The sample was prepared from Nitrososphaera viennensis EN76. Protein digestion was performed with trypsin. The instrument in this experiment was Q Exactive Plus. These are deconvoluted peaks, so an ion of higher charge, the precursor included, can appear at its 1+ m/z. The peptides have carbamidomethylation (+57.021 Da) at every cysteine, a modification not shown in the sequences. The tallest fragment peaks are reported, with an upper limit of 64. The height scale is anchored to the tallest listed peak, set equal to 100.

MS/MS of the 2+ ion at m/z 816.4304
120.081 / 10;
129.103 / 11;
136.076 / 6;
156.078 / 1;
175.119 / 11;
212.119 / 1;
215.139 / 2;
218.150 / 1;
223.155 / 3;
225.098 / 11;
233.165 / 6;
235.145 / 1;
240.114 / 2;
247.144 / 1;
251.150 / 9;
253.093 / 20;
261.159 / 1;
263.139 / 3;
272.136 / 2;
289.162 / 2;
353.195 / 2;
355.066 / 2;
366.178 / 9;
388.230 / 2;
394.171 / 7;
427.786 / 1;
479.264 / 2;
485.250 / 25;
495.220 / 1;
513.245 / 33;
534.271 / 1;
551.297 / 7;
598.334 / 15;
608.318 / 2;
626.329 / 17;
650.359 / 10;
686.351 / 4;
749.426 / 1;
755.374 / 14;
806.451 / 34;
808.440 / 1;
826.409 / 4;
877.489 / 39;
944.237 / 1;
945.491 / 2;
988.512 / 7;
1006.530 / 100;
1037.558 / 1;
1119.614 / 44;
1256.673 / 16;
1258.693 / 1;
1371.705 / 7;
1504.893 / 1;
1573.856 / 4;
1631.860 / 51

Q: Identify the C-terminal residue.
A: Residue: arginine (R).

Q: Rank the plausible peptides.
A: FLDHIEAGVVYVNR
ID confidence: firm

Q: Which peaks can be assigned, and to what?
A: 1006.530 y9 | 1631.860 precursor | 1119.614 y10 | 877.489 y8 | 806.451 y7 | 513.245 b4 | 485.250 a4 | 253.093 DH internal | 626.329 b5 | 1256.673 y11 | 598.334 a5 | 755.374 b6 | 225.098 DH-CO internal | 175.119 y1 | 650.359 y5 | 120.081 imm(F) | 251.150 HI internal | 366.178 LDH internal | 551.297 y4 | 1371.705 y12 | 988.512 y9-H2O | 233.165 a2 | 136.076 imm(Y) | 826.409 b7 | 686.351 y12^2 | 223.155 HI-CO internal | 263.139 VY internal | 608.318 b5-H2O | 289.162 y2 | 272.136 y2-NH3 | 388.230 y3 | 479.264 LDHI internal | 261.159 b2 | 749.426 y6 | 495.220 DHIE internal | 235.145 VY-CO internal | 534.271 y4-NH3